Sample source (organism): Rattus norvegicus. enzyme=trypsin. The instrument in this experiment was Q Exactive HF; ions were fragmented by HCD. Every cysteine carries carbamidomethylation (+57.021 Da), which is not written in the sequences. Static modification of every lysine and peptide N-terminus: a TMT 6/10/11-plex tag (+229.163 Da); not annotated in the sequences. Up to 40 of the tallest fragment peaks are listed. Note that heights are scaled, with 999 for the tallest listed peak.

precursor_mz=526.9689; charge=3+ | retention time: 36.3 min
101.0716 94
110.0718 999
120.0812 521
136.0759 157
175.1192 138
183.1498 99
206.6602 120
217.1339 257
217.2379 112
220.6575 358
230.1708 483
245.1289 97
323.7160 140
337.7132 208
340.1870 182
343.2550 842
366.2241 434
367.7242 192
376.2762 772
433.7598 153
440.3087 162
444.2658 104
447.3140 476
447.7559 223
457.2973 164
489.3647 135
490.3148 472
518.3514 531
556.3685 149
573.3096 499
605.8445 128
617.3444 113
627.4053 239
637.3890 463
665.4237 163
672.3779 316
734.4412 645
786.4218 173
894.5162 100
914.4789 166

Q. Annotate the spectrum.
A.
101.0716 → immonium Q
120.0812 → immonium F
230.1708 → whole tag
376.2762 → y1
444.2658 → b2
447.3140 → y2
518.3514 → y3
573.3096 → b3
665.4237 → y4
672.3779 → b4
786.4218 → b5
914.4789 → b6

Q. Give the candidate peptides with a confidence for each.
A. VN[Deamidated]EVNQFAAK, 0.98

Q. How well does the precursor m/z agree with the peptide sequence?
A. Calc. m/z 526.9679, error +1.9 ppm.